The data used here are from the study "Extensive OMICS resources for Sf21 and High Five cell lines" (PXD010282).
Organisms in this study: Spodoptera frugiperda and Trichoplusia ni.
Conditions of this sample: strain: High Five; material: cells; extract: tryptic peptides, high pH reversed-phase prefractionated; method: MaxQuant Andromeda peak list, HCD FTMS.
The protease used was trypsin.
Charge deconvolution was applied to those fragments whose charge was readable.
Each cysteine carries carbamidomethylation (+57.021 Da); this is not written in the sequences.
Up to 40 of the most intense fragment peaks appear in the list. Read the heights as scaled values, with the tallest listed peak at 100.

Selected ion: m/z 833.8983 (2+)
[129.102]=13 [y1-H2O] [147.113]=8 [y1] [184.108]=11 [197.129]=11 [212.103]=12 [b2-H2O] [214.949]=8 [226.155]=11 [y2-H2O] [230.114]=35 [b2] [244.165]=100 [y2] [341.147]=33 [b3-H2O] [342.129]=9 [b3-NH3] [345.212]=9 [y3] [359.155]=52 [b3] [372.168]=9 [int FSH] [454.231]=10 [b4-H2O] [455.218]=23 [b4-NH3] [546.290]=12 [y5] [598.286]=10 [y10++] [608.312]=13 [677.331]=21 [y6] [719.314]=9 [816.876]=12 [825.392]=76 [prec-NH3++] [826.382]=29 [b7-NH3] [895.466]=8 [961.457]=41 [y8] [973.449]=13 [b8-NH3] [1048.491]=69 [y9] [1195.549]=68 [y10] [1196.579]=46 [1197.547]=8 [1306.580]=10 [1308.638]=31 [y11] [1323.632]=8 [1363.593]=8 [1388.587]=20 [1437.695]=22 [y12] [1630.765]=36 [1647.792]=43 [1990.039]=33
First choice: QTEIFSHFMSNTPK (prob. 99%)
Modified residues: none; Elemental formula: C74H111N19O23S; Explained intensity: 72%; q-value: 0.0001; Protein: Chromatin-remodeling complex ATPase chain Iswi isoform X1 (LOC113508326, A0A7E5X3T9); Residues: 52-65; Species: Trichoplusia ni; Observed mass: 1665.782 Da; Residues whose order the peaks leave open: Q1-T2, H7-F8, S10-N11